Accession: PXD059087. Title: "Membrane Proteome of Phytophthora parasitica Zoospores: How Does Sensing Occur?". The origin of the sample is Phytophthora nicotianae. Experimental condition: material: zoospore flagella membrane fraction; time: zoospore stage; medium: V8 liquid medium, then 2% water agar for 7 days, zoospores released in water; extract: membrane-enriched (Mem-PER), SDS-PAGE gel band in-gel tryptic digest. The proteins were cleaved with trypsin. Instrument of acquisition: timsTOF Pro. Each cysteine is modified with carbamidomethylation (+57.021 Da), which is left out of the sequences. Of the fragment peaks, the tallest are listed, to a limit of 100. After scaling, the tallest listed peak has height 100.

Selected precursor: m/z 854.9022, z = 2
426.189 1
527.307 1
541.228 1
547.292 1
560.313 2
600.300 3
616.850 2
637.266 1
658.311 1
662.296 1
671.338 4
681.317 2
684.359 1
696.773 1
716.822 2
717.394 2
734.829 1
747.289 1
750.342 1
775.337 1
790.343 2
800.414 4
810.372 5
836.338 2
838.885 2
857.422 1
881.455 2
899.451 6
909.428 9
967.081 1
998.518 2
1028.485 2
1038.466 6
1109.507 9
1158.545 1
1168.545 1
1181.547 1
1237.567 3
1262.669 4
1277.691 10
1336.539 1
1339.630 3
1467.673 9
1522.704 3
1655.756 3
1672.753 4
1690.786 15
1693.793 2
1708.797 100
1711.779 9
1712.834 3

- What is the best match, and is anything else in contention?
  {"LQETQAEVEEEFEK": 0.99}

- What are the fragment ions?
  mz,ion
600.300,b5
671.338,b6
681.317,y5
881.455,b8-H2O
899.451,b8
909.428,y7
1028.485,b9
1038.466,y8
1109.507,y9
1237.567,y10
1467.673,y12
1708.797,precursor

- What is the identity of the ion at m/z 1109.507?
  The ion y9 gives the peak at m/z 1109.507; it corresponds to the last 9 residues (AEVEEEFEK), charge 1+.

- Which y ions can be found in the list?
  y5, y7, y8, y9, y10 and y12.

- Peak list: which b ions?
  b5, b6, b8 and b9.

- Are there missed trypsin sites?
  No, none.